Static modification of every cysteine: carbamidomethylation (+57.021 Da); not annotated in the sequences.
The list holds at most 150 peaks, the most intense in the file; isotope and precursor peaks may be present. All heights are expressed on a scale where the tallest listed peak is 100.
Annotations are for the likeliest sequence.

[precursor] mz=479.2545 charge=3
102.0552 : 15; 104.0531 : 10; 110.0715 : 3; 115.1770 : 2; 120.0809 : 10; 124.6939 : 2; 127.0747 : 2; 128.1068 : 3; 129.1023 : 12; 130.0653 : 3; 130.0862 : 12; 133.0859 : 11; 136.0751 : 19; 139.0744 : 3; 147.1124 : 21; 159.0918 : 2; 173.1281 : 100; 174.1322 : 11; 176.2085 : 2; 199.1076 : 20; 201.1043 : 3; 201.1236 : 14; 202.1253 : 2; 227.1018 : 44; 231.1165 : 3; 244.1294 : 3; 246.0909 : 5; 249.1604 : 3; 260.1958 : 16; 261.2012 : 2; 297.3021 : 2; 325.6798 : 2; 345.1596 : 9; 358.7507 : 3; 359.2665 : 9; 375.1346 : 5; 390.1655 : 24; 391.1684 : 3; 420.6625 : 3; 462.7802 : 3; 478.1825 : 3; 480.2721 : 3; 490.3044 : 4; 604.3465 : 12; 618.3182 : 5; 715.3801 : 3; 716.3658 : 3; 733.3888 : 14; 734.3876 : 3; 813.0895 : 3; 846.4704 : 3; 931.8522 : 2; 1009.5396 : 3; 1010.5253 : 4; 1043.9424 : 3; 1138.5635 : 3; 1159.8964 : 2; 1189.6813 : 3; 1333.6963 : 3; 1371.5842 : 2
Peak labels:
m/z 147.1124: y1
m/z 260.1958: y2
m/z 359.2665: y3
m/z 490.3044: y4
m/z 604.3465: y5
m/z 733.3888: y6
m/z 846.4704: y7
m/z 1009.5396: y8
m/z 618.3182: y10++
m/z 201.1236: b2
m/z 129.1023: y1-H2O
m/z 130.0862: y1-NH3
m/z 715.3801: y6-H2O
m/z 716.3658: y6-NH3
m/z 173.1281: a2
m/z 199.1076: int. PE-CO
m/z 227.1018: int. PE
m/z 231.1165: int. MV
m/z 246.0909: int. NM
m/z 345.1596: int. NMV
m/z 375.1346: int. ENM
m/z 390.1655: int. PEY
m/z 102.0552: Imm-E
m/z 104.0531: Imm-M
m/z 136.0751: Imm-Y
m/z 174.1322: a2 iso1
m/z 202.1253: b2 iso1
m/z 261.2012: y2 iso1
m/z 391.1684: int. PEY iso1
m/z 734.3876: y6 iso1
Ranking:
- SLPEYLENMVIK (confidence 0.99)
Modifications: none | Theoretical neutral mass: 1434.7429 Da | Matched intensity: 81% | Backbone bonds with an ion: 9 of 11 | Protein: THO complex subunit 1 (THOC1, Q96FV9) | Protein positions: 517-528 | Precursor neutral mass: 1434.742 Da | Order taken from the database: S1-L2, P3-E4

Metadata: The specimen is from Homo sapiens. The proteins underwent trypsin digestion. For these spectra the fragmentation method was HCD.